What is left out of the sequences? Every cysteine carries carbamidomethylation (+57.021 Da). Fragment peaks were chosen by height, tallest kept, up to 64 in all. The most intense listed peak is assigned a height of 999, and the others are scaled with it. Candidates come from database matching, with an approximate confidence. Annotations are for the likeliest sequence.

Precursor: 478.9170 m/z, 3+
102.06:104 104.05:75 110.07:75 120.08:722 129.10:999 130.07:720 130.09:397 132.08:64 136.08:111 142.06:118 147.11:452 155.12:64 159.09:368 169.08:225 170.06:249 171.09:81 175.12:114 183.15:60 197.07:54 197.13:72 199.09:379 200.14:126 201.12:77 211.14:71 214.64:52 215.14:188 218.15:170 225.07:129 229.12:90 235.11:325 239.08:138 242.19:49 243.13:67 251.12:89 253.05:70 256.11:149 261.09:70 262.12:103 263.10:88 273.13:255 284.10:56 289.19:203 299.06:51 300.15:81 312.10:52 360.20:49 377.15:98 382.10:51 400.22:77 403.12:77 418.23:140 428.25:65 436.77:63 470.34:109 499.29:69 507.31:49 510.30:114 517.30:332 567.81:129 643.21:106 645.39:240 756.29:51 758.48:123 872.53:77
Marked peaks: {"E immonium": 102.06, "F immonium": 120.08, "y(1)-H2O+": 129.10, "y(1)-NH3+": 130.09, "y(1)+": 147.11, "W immonium": 159.09, "y(2)-H2O+": 200.14, "y(2)-NH3+": 201.12, "y(2)+": 218.15, "int VE": 229.12, "int DF-CO": 235.11, "int LK": 242.19, "int FN": 262.12, "int DF": 263.10, "a(2)+": 273.13, "b(2)-NH3+": 284.10, "y(3)+": 289.19, "int VEA": 300.15, "int DFN": 377.15, "y(4)-H2O+": 400.22, "y(4)+": 418.23, "y(8)-NH3++": 428.25, "y(8)++": 436.77, "y(5)-H2O+": 499.29, "y(9)++": 510.30, "y(5)+": 517.30, "y(10)++": 567.81, "y(6)+": 645.39, "y(7)+": 758.48, "y(8)+": 872.53}
Top candidate: NWDFNLKVEAAK, 0.99
PTMs: none
Calculated monoisotopic mass: 1433.7303 Da
Precursor error: -0.8 ppm
Intensity explained: 60%
Backbone bonds with an ion: 10 of 11
Organism: Homo sapiens
Precursor neutral mass: 1433.729 Da
Residues whose order the peaks leave open: N1-W2

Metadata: Organism: Homo sapiens. The protein sample was treated with trypsin for digestion. The method of fragmentation was HCD.